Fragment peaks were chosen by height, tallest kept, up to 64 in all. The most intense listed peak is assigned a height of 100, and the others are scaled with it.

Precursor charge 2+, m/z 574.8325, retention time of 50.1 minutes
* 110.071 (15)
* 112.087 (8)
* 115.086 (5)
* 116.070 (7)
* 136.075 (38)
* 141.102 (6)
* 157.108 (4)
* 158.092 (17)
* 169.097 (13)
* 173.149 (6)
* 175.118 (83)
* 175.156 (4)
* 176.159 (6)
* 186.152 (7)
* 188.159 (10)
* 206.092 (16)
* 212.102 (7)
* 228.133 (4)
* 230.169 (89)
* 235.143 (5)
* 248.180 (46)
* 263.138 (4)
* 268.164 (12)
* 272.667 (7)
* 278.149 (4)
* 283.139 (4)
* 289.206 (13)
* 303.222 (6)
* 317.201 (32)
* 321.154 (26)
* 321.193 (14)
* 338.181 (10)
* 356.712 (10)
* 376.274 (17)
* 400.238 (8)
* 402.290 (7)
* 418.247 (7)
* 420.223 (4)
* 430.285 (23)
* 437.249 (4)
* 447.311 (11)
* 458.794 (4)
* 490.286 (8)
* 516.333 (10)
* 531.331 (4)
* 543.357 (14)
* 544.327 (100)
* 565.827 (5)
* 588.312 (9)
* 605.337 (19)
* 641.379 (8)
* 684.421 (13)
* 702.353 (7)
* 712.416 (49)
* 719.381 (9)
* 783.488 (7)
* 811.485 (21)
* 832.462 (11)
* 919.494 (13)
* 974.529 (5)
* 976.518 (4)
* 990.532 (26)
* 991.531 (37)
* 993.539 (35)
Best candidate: [TMT6plex]-SLNPAVYR
P(correct): 0.99
Not ruled out: none
Modified residues: a TMT 6/10/11-plex tag on the N-terminus
Explained intensity: 66%
Backbone bonds with an ion: 7 of 7
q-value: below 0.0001
Source protein: OTU domain-containing protein 4 (Otud4, B2RRE7)
Precursor neutral mass: 1147.650 Da
Stretches of unproven order: none
Labelled peaks:
b3 544.327
intact tag 230.169
y1 175.118
b5 712.416
immonium Y 136.075
b1 317.201
y2-NH3 321.154
b2 430.285
b6 811.485
y5 605.337
y1-NH3 158.092
a5 684.421
a1 289.206
int(PA) 169.097
int(PAV) 268.164
y7 832.462
a3 516.333
y2 338.181
y6 719.381
y5-NH3 588.312
immonium R-NH3 112.087
b4 641.379
a2 402.290
y6-NH3 702.353
a6 783.488
int(NP) 212.102
int(PA-CO) 141.102
prec-H2O++ 565.827
int(VY-CO) 235.143
int(VY) 263.138
y3-NH3 420.223
int(NPA) 283.139
int(LN) 228.133
y3 437.249
y1-H2O 157.108

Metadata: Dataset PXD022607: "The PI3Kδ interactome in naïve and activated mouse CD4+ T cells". Sample: Mus musculus. The sample: material: CD4+ T cell blasts; extract: streptavidin affinity purification; mixed: p110δ-AviTag vs control pull-down, unstimulated vs TCR-stimulated. Digestion enzyme: trypsin. Fragmentation: HCD; instrument: Q Exactive Plus.